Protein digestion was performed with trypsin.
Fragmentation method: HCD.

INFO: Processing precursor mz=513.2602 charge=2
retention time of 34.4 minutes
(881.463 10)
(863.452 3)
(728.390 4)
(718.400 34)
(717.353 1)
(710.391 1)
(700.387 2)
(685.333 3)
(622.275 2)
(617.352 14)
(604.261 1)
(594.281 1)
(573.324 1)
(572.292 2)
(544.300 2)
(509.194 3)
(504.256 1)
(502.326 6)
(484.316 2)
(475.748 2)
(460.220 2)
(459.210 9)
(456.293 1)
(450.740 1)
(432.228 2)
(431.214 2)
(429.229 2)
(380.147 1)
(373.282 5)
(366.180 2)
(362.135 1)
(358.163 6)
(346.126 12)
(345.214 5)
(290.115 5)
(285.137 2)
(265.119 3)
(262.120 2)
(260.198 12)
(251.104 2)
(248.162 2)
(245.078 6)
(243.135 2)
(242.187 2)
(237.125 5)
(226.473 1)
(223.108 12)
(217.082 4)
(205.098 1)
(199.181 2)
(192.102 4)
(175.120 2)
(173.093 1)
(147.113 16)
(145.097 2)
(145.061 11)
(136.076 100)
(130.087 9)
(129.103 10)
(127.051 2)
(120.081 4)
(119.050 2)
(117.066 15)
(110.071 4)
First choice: GSYTDELLK (50%); GSYTDELIK (50%)
Neutral mass: 1024.506 Da
Peak identities for the leading candidate: 147.113 (y1), 260.198 (y2), 373.282 (y3), 502.326 (y4), 617.352 (y5), 718.400 (y6), 881.463 (y7), 145.061 (b2), 129.103 (y1-18), 130.087 (y1-17), 242.187 (y2-18), 484.316 (y4-18), 700.387 (y6-18), 863.452 (y7-18), 432.228 (y7-18(2+)), 475.748 (y8-18(2+)), 127.051 (b2-18), 290.115 (b3-18), 117.066 (a2), 504.256 (precursor-18(2+)), 217.082 (int TD), 223.108 (int SY-28), 237.125 (int YT-28), 243.135 (int EL), 245.078 (int DE), 251.104 (int SY), 265.119 (int YT), 346.126 (int TDE), 358.163 (int DEL), 362.135 (int YTD-18), 380.147 (int YTD), 459.210 (int TDEL), 136.076 (immonium Y)